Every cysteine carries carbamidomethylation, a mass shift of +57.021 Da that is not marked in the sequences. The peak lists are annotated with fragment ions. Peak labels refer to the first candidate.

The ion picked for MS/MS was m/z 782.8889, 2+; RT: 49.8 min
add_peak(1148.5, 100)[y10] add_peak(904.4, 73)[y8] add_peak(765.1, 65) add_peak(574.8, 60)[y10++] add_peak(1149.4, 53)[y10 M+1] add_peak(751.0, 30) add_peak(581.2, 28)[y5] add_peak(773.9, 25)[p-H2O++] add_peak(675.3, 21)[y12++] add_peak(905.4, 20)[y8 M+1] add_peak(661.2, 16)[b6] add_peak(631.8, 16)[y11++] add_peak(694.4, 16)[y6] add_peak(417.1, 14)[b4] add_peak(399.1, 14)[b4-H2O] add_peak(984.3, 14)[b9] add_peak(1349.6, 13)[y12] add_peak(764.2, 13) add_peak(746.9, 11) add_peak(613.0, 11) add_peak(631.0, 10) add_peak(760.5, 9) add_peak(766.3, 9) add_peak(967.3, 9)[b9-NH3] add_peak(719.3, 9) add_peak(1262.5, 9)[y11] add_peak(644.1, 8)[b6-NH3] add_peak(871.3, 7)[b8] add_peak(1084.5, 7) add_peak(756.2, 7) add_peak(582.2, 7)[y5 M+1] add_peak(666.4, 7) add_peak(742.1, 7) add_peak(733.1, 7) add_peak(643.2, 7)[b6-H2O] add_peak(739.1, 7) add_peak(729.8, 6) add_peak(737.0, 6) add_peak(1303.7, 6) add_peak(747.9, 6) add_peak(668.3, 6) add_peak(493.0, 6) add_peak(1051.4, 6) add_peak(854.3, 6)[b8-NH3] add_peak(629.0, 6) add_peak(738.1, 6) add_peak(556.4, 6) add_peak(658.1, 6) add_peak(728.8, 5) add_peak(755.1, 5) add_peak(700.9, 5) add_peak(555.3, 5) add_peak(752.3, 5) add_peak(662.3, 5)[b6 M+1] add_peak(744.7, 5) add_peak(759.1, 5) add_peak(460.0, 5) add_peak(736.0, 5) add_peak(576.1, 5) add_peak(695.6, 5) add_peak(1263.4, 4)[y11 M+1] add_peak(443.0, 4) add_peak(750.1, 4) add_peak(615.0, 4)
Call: SQSNPM(ox)PIIM(diox)VTAK
Estimated confidence: probable
Mods: oxidation on M6 and dioxidation on M10
Error: -0.3 ppm
Matched intensity: 61%
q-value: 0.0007
Organism: Escherichia coli
Order not fixed by the main ion series: S1-Q2, P5-M6, P7-I8, M10-K14

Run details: Biological source: Escherichia coli. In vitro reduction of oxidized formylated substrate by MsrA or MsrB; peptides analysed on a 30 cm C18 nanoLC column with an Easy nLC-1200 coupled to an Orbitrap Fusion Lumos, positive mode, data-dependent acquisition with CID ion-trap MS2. Sample conditions: method: C18 nanoLC, Orbitrap Fusion Lumos, positive mode, DDA CID. Digest: trypsin. MS/MS fragmentation: CID. Fragments were measured at unit resolution, so match them within 0.5 m/z.